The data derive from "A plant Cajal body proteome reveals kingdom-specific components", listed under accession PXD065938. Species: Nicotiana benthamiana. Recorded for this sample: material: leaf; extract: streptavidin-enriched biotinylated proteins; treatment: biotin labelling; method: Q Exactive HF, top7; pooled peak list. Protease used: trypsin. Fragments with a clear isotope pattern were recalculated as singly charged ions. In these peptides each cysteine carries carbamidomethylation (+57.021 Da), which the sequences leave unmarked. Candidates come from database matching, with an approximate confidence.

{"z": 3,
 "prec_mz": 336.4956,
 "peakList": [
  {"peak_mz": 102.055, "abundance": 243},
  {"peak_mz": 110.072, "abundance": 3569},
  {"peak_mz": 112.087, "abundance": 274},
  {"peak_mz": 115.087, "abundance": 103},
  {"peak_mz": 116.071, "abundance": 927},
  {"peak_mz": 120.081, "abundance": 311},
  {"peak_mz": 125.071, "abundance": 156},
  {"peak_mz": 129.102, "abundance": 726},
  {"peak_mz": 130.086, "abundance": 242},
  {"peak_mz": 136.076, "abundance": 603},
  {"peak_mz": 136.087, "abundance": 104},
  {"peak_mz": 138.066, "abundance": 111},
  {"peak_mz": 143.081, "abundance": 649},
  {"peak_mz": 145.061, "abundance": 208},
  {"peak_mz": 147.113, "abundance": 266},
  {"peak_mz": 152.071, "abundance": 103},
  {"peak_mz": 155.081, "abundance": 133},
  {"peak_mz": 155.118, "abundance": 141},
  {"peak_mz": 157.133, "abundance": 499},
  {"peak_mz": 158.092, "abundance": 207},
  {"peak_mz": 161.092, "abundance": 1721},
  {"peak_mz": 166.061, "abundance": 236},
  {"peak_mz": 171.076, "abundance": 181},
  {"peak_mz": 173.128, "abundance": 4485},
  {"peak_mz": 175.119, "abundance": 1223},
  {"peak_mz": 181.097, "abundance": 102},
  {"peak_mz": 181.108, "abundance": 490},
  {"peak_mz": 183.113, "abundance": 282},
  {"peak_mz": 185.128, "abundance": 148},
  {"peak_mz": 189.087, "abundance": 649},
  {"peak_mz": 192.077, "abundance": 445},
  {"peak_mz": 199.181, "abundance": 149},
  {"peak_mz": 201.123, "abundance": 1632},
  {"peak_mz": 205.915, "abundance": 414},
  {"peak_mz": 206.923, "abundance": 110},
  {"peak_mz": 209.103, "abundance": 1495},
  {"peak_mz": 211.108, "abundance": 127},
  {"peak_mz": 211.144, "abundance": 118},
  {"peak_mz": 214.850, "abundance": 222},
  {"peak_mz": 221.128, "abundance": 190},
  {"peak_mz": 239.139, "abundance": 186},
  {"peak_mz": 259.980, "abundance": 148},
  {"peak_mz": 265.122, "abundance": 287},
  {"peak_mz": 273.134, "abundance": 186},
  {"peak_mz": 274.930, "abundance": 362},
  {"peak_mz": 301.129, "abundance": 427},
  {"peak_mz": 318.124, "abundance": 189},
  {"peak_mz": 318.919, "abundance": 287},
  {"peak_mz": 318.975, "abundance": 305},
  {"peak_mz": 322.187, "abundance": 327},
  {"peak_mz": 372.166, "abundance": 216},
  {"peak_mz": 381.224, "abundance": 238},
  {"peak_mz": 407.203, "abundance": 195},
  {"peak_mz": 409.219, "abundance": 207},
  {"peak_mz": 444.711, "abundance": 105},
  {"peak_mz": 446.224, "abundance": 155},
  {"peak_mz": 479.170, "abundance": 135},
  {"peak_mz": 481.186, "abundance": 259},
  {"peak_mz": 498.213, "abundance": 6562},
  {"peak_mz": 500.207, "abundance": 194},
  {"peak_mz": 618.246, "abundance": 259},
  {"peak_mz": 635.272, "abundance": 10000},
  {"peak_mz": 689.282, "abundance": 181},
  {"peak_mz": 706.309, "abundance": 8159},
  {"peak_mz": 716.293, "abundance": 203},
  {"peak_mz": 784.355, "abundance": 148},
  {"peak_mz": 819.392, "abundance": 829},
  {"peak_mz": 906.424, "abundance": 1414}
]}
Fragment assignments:
175.119: y1 +R
498.213: y3 +YC
635.272: y4 +H
706.309: y5 +A
819.392: y6 +L
906.424: y7 +S
189.087: b2 +TS
158.092: y1-NH3
318.124: y2-NH3
481.186: y3-NH3
618.246: y4-NH3
689.282: y5-NH3
444.711: y7-H2O^2
171.076: b2-H2O
161.092: a2
157.133: internal LA-CO
173.128: internal SL-CO
181.108: internal AH-CO
183.113: internal SL-H2O
185.128: internal LA
201.123: internal SL
209.103: internal AH
273.134: internal HY-CO
301.129: internal HY
322.187: internal LAH
372.166: internal AHY
409.219: internal SLAH
110.072: imm H
112.087: imm R-NH3
136.076: imm Y
Proposed sequence: TSLAHYCR, 99%
PTMs: only the fixed ones
Calculated mass: 1006.4654 Da
Bonds covered: 6 of 7
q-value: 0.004
Order not shown by the fragments: Y6-C7